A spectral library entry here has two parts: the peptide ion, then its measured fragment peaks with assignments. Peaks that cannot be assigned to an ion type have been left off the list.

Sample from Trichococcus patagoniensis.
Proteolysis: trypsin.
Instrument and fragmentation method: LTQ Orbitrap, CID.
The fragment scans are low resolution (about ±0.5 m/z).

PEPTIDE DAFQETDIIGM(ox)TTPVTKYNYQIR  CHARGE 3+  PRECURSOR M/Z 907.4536
590.91	131 b5
641.09	304 y10(2+)
691.86	228 b6 or y11(2+)
742.31	883 y12(2+)
796.09	119 y20(3+)
806.91	150 b7
844.30	745 y14(2+)
845.24	836 y21(3+)
868.63	363 b16(2+)
920.15	111 b8
957.43	138 y16(2+)
1014.92	640 y17(2+)
1065.41	999 y18(2+)
1120.94	134 y19-H2O(2+)
1129.81	727 y19(2+)
1194.03	547 y20(2+)
1338.18	161 b12
1421.27	181 b13-H2O
1422.34	114 b13-H2O iso1
1439.16	128 b13
Confidence: almost certain

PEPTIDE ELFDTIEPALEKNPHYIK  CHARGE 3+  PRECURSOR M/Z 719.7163
655.35	537 y11(2+)
657.31	81 y5
710.98	949 y12-H2O(2+)
776.26	999 y13(2+)
826.83	767 y14(2+)
867.86	67 b15(2+)
882.53	62 y7-NH3
884.35	828 y15(2+)
940.53	75 b16-H2O(2+)
958.08	957 y16(2+)
1141.57	108 y9
Confidence: almost certain

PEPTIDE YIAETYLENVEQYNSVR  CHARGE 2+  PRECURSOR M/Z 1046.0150
475.28	398 y4
638.11	900 y5
639.16	284 y5 iso1
766.04	435 y6
895.31	912 y7
964.69	272 y16(2+)
1097.04	276 b9
1108.30	999 y9
1220.27	297 y10-NH3
1237.51	430 y10
1350.74	282 y11
1453.66	755 b12
1513.46	502 y12
1616.64	539 b13
1617.52	544 b13 iso1
1730.57	502 b14
1817.55	285 b15
1916.47	440 b16
Confidence: almost certain